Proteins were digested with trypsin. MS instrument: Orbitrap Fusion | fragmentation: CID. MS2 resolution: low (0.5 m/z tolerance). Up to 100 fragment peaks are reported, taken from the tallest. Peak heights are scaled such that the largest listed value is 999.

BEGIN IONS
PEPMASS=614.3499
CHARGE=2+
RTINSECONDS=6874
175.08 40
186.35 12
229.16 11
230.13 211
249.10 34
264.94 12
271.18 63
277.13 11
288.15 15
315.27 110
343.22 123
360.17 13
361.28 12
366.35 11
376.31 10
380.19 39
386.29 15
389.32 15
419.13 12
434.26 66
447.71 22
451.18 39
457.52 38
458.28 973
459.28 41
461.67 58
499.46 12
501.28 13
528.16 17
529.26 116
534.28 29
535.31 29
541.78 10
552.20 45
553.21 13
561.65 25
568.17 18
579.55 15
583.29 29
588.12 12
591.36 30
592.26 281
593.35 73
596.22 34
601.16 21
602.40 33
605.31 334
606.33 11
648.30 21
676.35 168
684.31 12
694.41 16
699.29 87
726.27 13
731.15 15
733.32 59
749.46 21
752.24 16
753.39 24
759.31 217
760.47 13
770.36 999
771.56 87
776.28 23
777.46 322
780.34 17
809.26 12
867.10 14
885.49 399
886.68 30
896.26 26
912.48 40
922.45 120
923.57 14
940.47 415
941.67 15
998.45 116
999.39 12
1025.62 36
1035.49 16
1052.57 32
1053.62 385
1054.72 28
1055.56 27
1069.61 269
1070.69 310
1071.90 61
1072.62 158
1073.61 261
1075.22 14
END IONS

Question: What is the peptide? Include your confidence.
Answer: (tmt)-IDAFTYLR (0.99)

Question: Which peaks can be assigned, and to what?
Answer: y6 = 770.36; b2 = 458.28; b6 = 940.47; y7 = 885.49; b7 = 1053.62; parent-H2O²⁺ = 605.31; b5 = 777.46; b5-H2O = 759.31; b4 = 676.35; b1 = 343.22; b6-H2O = 922.45; b3 = 529.26; a1 = 315.27; y5 = 699.29; y2-NH3 = 271.18; y4 = 552.20; b2+i = 459.28; a6 = 912.48; y1 = 175.08; y3 = 451.18; a7 = 1025.62; y7+i = 886.68; y4-NH3 = 535.31; y4-H2O = 534.28; b7+i = 1054.72; y6-NH3 = 753.39; a5 = 749.46; b6+i = 941.67; b6-H2O+i = 923.57; b5-H2O+i = 760.47; y4+i = 553.21

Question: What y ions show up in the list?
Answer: y1, y3, y4, y5, y6 and y7.

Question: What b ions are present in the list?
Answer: b1, b2, b3, b4, b5, b6 and b7.

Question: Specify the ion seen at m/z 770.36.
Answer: That peak, m/z 770.36, is y6: the last 6 residues (AFTYLR), charge 1+.